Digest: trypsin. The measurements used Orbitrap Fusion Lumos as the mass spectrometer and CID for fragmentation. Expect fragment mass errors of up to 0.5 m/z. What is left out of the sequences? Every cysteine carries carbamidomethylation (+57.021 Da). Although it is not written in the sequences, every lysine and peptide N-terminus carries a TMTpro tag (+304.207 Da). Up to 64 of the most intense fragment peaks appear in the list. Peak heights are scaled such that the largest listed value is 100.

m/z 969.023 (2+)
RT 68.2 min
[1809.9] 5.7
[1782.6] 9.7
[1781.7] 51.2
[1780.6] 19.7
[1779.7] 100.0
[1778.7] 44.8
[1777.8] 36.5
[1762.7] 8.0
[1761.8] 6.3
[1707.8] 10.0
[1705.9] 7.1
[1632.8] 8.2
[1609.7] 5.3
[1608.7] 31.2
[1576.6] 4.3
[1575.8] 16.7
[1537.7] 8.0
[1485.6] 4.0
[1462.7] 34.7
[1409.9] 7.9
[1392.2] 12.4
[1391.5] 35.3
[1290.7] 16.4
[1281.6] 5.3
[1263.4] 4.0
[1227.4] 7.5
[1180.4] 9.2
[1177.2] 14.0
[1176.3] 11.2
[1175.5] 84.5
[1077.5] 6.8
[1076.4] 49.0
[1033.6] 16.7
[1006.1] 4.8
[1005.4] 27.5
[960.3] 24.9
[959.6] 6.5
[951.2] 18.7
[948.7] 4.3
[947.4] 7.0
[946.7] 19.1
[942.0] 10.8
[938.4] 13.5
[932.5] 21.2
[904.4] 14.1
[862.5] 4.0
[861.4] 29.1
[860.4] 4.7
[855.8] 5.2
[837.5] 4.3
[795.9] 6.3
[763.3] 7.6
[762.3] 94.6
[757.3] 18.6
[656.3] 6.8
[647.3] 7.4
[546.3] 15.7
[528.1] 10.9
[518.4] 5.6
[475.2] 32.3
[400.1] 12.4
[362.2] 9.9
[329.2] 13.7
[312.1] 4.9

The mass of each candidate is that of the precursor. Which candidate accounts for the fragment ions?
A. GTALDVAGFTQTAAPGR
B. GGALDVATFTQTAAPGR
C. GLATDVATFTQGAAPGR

GLATDVATFTQGAAPGR (C).

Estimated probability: 99%
Peak assignments: 312.1 -> y3-17 | 329.2 -> y3 | 362.2 -> b1 | 400.1 -> y4 | 475.2 -> b2 | 518.4 -> a3 | 528.1 -> y6 | 546.3 -> b3 | 647.3 -> b4 | 656.3 -> y7 | 757.3 -> y8 | 762.3 -> b5 | 763.3 -> b5 iso1 | 861.4 -> b6 | 862.5 -> b6 iso1 | 904.4 -> y9 | 932.5 -> b7 | 1005.4 -> y10 | 1033.6 -> b8 | 1076.4 -> y11 | 1077.5 -> y11 iso1 | 1175.5 -> y12 | 1176.3 -> y12 iso1 | 1180.4 -> b9 | 1281.6 -> b10 | 1290.7 -> y13 | 1391.5 -> y14 | 1462.7 -> y15 | 1537.7 -> b13 | 1575.8 -> y16 | 1576.6 -> y16 iso1 | 1608.7 -> b14 | 1609.7 -> b14 iso1 | 1705.9 -> b15 | 1762.7 -> b16